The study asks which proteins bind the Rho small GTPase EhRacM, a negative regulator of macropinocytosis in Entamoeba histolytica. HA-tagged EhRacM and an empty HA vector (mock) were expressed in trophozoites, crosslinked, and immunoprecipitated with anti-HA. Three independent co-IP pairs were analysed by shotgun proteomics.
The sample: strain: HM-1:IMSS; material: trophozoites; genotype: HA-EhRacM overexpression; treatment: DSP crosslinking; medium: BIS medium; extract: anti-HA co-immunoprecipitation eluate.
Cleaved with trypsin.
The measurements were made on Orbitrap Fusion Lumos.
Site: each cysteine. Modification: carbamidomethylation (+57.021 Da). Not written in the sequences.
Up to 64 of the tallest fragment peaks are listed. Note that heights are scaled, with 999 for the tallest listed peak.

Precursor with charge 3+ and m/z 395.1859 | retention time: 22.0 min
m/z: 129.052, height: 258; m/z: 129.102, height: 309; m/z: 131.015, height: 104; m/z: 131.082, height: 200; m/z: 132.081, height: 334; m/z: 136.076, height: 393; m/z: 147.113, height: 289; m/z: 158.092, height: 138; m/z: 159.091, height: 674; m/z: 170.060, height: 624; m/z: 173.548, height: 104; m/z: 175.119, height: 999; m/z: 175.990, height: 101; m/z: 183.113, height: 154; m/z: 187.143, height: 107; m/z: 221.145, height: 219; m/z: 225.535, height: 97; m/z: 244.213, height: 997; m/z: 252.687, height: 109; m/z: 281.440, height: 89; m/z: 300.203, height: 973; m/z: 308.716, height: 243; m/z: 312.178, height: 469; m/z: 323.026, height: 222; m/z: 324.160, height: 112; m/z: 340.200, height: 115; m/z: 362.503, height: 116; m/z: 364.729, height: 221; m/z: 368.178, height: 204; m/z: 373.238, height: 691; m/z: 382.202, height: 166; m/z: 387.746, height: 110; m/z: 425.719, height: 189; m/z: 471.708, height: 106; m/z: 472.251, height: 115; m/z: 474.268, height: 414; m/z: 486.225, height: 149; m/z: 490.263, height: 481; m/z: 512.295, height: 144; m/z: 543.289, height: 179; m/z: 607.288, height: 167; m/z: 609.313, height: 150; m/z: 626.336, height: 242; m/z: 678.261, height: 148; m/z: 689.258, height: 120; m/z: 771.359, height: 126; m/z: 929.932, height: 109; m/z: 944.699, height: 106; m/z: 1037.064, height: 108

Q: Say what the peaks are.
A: {"175.119": "y1", "159.091": "imm W", "312.178": "y2", "626.336": "y5", "425.719": "y7^2", "382.202": "y6^2", "609.313": "y5-NH3", "512.295": "y4", "158.092": "y1-NH3"}

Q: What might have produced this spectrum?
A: WM[Oxidation]SHNSLHR
Confidence in the match: secure
Could also be: nothing close

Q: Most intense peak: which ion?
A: The ion y1 accounts for m/z 175.119: the last residue (R), charge 1+.

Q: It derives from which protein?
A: RBR-type E3 ubiquitin transferase (EHI_096780, C4LWI8), residues 327 to 335.

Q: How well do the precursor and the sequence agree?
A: The calculated m/z is 395.1857, so the error is +0.5 ppm.